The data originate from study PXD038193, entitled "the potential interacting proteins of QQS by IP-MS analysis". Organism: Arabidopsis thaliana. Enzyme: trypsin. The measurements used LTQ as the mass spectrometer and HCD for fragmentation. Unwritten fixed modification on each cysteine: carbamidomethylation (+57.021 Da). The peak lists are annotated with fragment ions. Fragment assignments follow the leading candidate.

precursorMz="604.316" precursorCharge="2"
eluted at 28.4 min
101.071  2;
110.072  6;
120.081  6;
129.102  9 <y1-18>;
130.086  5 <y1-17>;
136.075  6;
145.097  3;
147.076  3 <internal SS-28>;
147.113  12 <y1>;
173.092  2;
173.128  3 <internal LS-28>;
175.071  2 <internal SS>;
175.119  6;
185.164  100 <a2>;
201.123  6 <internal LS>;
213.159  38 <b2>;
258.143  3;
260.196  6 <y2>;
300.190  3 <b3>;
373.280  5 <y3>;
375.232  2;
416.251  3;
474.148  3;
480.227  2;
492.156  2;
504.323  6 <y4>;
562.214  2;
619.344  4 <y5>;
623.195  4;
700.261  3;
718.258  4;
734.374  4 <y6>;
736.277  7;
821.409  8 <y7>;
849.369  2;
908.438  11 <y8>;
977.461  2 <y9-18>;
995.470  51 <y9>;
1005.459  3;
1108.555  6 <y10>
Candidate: VLSSSDDMLIK
Reliability: very high
PTMs: none; Monoisotopic mass: 1206.6166 Da; Matched intensity: 80%; Bond coverage: 10 of 10; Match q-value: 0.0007; Measured neutral mass: 1206.617 Da; Termini: one end was not made by the enzyme; Order taken from the database: none